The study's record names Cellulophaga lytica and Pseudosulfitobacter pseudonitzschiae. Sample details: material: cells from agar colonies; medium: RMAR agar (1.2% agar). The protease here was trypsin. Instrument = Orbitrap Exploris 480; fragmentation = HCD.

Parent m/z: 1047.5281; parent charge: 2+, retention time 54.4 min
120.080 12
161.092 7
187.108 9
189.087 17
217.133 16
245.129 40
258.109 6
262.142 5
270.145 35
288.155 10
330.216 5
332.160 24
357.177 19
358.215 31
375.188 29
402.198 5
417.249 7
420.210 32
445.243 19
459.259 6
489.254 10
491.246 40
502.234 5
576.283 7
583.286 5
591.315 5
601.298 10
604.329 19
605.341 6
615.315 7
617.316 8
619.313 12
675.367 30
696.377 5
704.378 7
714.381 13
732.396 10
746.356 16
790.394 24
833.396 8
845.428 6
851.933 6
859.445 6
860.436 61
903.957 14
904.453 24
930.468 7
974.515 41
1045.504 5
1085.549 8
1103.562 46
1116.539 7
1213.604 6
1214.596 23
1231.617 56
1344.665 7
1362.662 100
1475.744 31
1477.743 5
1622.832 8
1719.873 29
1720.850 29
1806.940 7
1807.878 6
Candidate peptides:
- TSVSPFIMQEIADALAGTDK (confidence 0.99)
PTMs: none
Theoretical neutral mass: 2093.0351 Da
Intensity explained: 88%
Cleavages seen: 15 of 19
Protein: chorismate mutase (Celly_1986, F0RDP7)
Protein's organism: Cellulophaga lytica
Stretches of unproven order: T1-S2, I11-A12, G17-T18, D19-K20
Labelled peaks:
- 1362.662: y13
- 860.436: y16++
- 1231.617: y12
- 1103.562: y11
- 974.515: y10
- 491.246: y5
- 245.129: int PF
- 270.145: b3-H2O
- 420.210: y4
- 358.215: int PFI
- 1475.744: y14
- 675.367: y7
- 375.188: b4
- 1719.873: y16
- 332.160: int SPF
- 904.453: y17++ 13C
- 790.394: y8
- 1214.596: y12-NH3
- 357.177: b4-H2O
- 604.329: y6
- 445.243: int SPFI
- 189.087: b2
- 217.133: int PF-CO
- 746.356: int PFIMQE
- 903.957: y17++
- 714.381: b7-H2O
- 619.313: b6
- 120.080: immonium F
- 732.396: b7
- 288.155: b3
- 601.298: b6-H2O
- 489.254: int PFIM
- 187.108: int SV
- 1622.832: y15
- 1085.549: y11-H2O
- 617.316: int PFIMQ
- 161.092: a2
- 1344.665: y13-H2O
- 1213.604: y12-H2O
- 851.933: y16-NH3++
- 845.428: b8-H2O
- 258.109: int QE
- 262.142: y2
- 591.315: a6
- 402.198: y4-H2O
- 502.234: int IMQE